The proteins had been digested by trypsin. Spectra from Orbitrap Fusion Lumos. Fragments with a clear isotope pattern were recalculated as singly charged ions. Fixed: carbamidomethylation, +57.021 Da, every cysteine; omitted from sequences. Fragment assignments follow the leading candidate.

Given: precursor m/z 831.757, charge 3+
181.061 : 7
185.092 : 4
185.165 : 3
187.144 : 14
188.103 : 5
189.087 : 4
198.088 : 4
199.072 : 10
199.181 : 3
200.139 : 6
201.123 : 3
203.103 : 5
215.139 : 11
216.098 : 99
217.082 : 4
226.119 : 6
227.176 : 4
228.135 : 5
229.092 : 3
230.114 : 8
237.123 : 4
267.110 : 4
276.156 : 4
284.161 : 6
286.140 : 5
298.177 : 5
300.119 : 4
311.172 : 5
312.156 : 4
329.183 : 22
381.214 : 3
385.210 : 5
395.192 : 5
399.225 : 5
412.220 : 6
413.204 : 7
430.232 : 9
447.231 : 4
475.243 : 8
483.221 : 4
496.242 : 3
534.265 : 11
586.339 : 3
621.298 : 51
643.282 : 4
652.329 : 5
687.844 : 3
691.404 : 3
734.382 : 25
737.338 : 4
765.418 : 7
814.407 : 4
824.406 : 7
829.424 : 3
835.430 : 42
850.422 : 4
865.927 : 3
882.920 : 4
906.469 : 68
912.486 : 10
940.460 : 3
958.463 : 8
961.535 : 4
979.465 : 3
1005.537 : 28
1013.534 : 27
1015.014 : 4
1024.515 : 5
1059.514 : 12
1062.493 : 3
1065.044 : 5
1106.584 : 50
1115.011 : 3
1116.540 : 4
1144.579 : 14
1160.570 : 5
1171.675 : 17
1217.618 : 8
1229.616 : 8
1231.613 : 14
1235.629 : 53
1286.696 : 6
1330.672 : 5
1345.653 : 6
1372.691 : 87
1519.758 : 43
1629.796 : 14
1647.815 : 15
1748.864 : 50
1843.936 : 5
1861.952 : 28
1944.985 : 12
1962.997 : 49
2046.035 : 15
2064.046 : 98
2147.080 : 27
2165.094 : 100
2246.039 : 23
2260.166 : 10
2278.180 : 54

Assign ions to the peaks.
y4 447.231
y5 +S 534.265
y6 +S 621.298
y7 +I 734.382
y8 +T 835.430
y9 +A 906.469
y10 +V 1005.537
y11 +T 1106.584
y12 +E 1235.629
y13 +H 1372.691
y14 +F 1519.758
y15 +Q 1647.815
y15^2+ 824.406
y16 +T 1748.864
y17 +L 1861.952
y18 +T 1962.997
y19 +T 2064.046
y20 +T 2165.094
y21 +L 2278.180
b2 +TN 216.098
b3 +L 329.183
b4 +T 430.232
y12-H2O 1217.618
y15-H2O 1629.796
y16-H2O^2+ 865.927
y17-H2O 1843.936
y18-H2O 1944.985
y19-H2O 2046.035
y20-H2O 2147.080
y21-H2O 2260.166
b2-H2O 198.088
b2-NH3 199.072
b3-H2O 311.172
b3-NH3 312.156
b4-H2O 412.220
b4-NH3 413.204
b19-H2O^2+ 1015.014
a2 188.103
internal TT-H2O 185.092
internal LT-CO 187.144
internal NL-CO 200.139
internal TV 201.123
internal TT 203.103
internal LT 215.139
internal NL 228.135
internal TQ 230.114
internal HE 267.110

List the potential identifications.
1. TNLTTTLTQFHETVATISSSNAR (99%)